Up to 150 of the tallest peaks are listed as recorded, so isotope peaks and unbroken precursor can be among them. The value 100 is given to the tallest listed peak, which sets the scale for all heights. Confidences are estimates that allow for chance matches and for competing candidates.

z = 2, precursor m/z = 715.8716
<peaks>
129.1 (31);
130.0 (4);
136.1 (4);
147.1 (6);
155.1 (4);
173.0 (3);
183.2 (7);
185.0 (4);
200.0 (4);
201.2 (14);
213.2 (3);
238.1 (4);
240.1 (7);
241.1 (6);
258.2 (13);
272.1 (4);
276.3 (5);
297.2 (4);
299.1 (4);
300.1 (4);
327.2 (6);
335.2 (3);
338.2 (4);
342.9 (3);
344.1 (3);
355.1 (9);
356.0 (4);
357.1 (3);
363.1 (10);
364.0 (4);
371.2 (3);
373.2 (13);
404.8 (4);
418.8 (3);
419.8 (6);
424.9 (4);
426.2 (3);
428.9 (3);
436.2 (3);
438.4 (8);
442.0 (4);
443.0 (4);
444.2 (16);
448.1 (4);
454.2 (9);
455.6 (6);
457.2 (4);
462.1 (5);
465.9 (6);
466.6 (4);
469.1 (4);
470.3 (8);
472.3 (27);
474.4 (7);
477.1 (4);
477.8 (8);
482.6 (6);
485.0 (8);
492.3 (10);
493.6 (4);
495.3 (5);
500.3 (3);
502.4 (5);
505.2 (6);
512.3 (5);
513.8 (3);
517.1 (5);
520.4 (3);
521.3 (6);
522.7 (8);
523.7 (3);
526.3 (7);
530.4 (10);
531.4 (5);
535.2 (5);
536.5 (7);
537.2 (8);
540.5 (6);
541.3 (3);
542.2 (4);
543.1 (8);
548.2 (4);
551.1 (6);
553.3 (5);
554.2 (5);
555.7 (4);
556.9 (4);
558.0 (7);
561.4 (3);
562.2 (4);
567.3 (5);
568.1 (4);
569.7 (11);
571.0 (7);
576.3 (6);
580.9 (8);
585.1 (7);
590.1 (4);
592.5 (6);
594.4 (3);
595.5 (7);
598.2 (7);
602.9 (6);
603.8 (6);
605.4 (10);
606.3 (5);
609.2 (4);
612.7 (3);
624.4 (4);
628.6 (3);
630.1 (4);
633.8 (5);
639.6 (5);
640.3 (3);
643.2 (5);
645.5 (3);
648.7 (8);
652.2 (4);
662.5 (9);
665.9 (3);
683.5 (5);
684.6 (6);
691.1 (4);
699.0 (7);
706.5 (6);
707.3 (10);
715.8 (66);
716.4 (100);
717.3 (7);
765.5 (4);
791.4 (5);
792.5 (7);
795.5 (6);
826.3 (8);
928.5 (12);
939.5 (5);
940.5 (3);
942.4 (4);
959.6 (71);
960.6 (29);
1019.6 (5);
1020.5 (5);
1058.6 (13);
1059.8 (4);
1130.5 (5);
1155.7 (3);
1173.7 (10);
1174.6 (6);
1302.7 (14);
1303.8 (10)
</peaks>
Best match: KEDVPASVIESEK
Confidence: high, 99%
Formula: C61H103N15O24; Monoisotopic mass: 1429.7300 Da; Explained intensity: 31%; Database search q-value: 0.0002; Species: Ruminiclostridium cellulolyticum
Assigned peaks:
959.6  y9
129.1  y1-H2O
960.6  y9 isotope
472.3  b4
444.2  a4
1302.7  y12
1058.6  y10
373.2  b3
258.2  b2
605.4  y5
492.3  y4
363.1  y3
1173.7  y11
1303.8  y12 isotope
454.2  b4-H2O
355.1  b3-H2O
826.3  b8
240.1  b2-H2O
1174.6  y11 isotope
147.1  y1
791.4  y7
939.5  b9
276.3  y2
606.3  y5 isotope
1059.8  y10 isotope
940.5  b9 isotope
640.3  b6

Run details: Protease for the digest: trypsin. The fragmentation method was HCD, and the measurements were made on LTQ Orbitrap Elite. Low-resolution MS/MS; allow 0.5 m/z on fragment masses.